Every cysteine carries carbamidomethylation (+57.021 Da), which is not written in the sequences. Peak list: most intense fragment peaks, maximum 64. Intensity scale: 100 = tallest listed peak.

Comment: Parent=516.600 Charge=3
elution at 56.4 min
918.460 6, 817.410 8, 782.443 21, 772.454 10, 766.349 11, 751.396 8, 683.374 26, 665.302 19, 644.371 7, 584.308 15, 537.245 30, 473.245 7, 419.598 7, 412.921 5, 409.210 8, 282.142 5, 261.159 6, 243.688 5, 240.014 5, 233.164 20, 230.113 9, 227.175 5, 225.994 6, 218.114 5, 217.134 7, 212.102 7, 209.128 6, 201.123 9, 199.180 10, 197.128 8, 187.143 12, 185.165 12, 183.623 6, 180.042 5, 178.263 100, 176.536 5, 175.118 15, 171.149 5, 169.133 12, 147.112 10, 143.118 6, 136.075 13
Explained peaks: 175.118 (y1 +R); 537.245 (y4 +QSM[Oxidation]); 665.302 (y5 +Q); 766.349 (y6 +T); 197.128 (b2 +VP); 683.374 (b6); 782.443 (b7 +V); 473.245 (y4-64); 169.133 (a2); 584.308 (internal PPFLE)
Proposed peptide: VPPFLEVTQQSM[Oxidation]R (99%)
Modifications: oxidation on M12
Elemental formula: C68H110N18O21S
Monoisotopic mass: 1546.7814 Da
Neutral mass: 1546.778 Da
Order taken from the database: V1-P2, P3-E6, Q10-M12

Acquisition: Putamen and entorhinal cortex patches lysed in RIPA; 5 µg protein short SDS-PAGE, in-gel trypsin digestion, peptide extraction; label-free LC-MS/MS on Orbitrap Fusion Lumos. The sample: organism: Papio (baboon). The peptides result from digestion with trypsin. Spectra were recorded on Orbitrap Fusion Lumos using HCD fragmentation.